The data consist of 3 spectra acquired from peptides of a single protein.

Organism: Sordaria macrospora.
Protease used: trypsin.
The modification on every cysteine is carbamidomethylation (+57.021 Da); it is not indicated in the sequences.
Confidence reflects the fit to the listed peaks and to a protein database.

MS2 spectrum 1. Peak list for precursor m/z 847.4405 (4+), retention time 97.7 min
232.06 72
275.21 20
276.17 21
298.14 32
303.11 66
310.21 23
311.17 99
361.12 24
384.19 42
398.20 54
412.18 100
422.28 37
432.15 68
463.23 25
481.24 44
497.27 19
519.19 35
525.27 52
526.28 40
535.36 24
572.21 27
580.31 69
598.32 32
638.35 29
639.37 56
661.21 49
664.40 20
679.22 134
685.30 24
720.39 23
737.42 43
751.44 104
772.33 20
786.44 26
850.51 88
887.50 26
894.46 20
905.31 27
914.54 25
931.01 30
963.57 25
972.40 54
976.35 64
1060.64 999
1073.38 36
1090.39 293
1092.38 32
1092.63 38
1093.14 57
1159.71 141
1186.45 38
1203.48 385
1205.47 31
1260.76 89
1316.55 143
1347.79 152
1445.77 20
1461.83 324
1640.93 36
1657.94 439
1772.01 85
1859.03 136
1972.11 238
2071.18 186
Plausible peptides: {"ACAESCPEANILVISNPVNSTVPIVSEIFKK": "firm"}
Fragment ions:
232.06 72 unassigned
275.21 20 y2
276.17 21 internal-FK
298.14 32 internal-PEA
303.11 66 b3
310.21 23 internal-VPI
311.17 99 internal-NPV
361.12 24 internal-CAE
384.19 42 unassigned
398.20 54 internal-SNPV
412.18 100 internal-PEAN
422.28 37 y3
432.15 68 b4
463.23 25 unassigned
481.24 44 unassigned
497.27 19 unassigned
519.19 35 b5
525.27 52 internal-PEANI
526.28 40 unassigned
535.36 24 y4
572.21 27 unassigned
580.31 69 unassigned
598.32 32 internal-PVNSTV
638.35 29 internal-PEANIL
639.37 56 internal-PIVSEI
661.21 49 b6-H2O
664.40 20 y5
679.22 134 b6
685.30 24 unassigned
720.39 23 unassigned
737.42 43 unassigned
751.44 104 y6
772.33 20 unassigned
786.44 26 unassigned
850.51 88 y7
887.50 26 unassigned
894.46 20 unassigned
905.31 27 b8
914.54 25 unassigned
931.01 30 unassigned
963.57 25 unassigned
972.40 54 unassigned
976.35 64 b9
1060.64 999 y9
1073.38 36 b10-NH3
1090.39 293 b10
1092.38 32 unassigned
1092.63 38 y20²⁺
1093.14 57 unassigned
1159.71 141 y10
1186.45 38 b11-NH3
1203.48 385 b11
1205.47 31 unassigned
1260.76 89 y11
1316.55 143 b12
1347.79 152 y12
1445.77 20 unassigned
1461.83 324 y13
1640.93 36 y15-NH3
1657.94 439 y15
1772.01 85 y16
1859.03 136 y17
1972.11 238 y18
2071.18 186 y19

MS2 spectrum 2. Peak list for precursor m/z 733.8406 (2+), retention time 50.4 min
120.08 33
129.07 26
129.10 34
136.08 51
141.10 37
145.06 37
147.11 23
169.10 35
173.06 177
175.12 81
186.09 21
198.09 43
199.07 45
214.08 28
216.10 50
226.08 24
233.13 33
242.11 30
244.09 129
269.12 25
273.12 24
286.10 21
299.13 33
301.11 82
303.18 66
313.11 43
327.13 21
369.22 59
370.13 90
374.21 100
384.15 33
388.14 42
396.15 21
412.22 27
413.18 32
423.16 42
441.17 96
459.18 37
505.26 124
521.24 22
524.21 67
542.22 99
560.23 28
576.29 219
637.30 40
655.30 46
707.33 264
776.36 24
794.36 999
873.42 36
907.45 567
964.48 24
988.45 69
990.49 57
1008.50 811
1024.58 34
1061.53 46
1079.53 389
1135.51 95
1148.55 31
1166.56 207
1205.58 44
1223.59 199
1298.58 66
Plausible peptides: {"DGAGSATLSMAMAGAR": "firm"}
Fragment ions:
120.08 33 unassigned
129.07 26 internal-GA
129.10 34 unassigned
136.08 51 unassigned
141.10 37 unassigned
145.06 37 a2
147.11 23 unassigned
169.10 35 unassigned
173.06 177 b2
175.12 81 y1
186.09 21 internal-GAG
198.09 43 unassigned
199.07 45 unassigned
214.08 28 unassigned
216.10 50 a3
226.08 24 b3-H2O
233.13 33 unassigned
242.11 30 unassigned
244.09 129 b3
269.12 25 unassigned
273.12 24 a4
286.10 21 unassigned
299.13 33 unassigned
301.11 82 b4
303.18 66 y3
313.11 43 unassigned
327.13 21 unassigned
369.22 59 unassigned
370.13 90 b5-H2O
374.21 100 y4
384.15 33 unassigned
388.14 42 b5
396.15 21 unassigned
412.22 27 unassigned
413.18 32 unassigned
423.16 42 unassigned
441.17 96 b6-H2O
459.18 37 b6
505.26 124 y5
521.24 22 unassigned
524.21 67 unassigned
542.22 99 b7-H2O
560.23 28 b7
576.29 219 y6
637.30 40 unassigned
655.30 46 b8-H2O
707.33 264 y7
776.36 24 y8-H2O
794.36 999 y8
873.42 36 unassigned
907.45 567 y9
964.48 24 unassigned
988.45 69 unassigned
990.49 57 y10-H2O
1008.50 811 y10
1024.58 34 unassigned
1061.53 46 y11-H2O
1079.53 389 y11
1135.51 95 unassigned
1148.55 31 y12-H2O
1166.56 207 y12
1205.58 44 y13-H2O
1223.59 199 y13
1298.58 66 unassigned

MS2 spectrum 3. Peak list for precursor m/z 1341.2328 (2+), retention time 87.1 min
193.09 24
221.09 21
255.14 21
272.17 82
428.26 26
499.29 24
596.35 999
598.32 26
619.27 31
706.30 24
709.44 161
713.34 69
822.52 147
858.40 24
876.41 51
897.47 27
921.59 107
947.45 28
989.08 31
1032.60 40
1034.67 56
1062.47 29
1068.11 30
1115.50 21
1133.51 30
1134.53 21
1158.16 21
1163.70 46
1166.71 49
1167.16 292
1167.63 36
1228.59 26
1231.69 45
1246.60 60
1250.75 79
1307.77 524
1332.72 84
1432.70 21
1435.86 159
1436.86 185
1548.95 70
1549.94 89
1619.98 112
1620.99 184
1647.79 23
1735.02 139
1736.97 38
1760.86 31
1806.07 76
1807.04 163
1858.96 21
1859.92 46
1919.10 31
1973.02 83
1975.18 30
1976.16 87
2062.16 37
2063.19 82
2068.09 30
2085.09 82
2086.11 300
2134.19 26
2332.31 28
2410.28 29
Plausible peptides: {"GYEPTASGLADALKGSEIVLIPAGVPR": "firm"}
Fragment ions:
193.09 24 unassigned
221.09 21 b2
255.14 21 y2-NH3
272.17 82 y2
428.26 26 y4
499.29 24 y5
596.35 999 y6
598.32 26 unassigned
619.27 31 b6
706.30 24 b7
709.44 161 y7
713.34 69 unassigned
822.52 147 y8
858.40 24 b9-H2O
876.41 51 b9
897.47 27 unassigned
921.59 107 y9
947.45 28 b10
989.08 31 unassigned
1032.60 40 unassigned
1034.67 56 y10
1062.47 29 b11
1068.11 30 unassigned
1115.50 21 b12-H2O
1133.51 30 b12
1134.53 21 unassigned
1158.16 21 y24-NH3²⁺
1163.70 46 y11
1166.71 49 unassigned
1167.16 292 unassigned
1167.63 36 unassigned
1228.59 26 b13-H2O
1231.69 45 unassigned
1246.60 60 b13
1250.75 79 y12
1307.77 524 y13
1332.72 84 parent-NH3²⁺
1432.70 21 unassigned
1435.86 159 y14
1436.86 185 y14 iso1
1548.95 70 y15
1549.94 89 unassigned
1619.98 112 y16
1620.99 184 y16 iso1
1647.79 23 b17
1735.02 139 y17
1736.97 38 unassigned
1760.86 31 b18
1806.07 76 y18
1807.04 163 unassigned
1858.96 21 unassigned
1859.92 46 b19
1919.10 31 unassigned
1973.02 83 b20
1975.18 30 unassigned
1976.16 87 y20
2062.16 37 unassigned
2063.19 82 y21
2068.09 30 b21-H2O
2085.09 82 unassigned
2086.11 300 b21
2134.19 26 unassigned
2332.31 28 y24
2410.28 29 b25

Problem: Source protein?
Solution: Malate dehydrogenase (SMACR_08400, A0A8S8ZBS2).

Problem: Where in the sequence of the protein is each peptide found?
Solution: GYEPTASGLADALKGSEIVLIPAGVPR (73-99), ACAESCPEANILVISNPVNSTVPIVSEIFKK (122-152), DGAGSATLSMAMAGAR (234-249).

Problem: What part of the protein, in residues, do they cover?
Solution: 22%, that is 74 of 335 residues.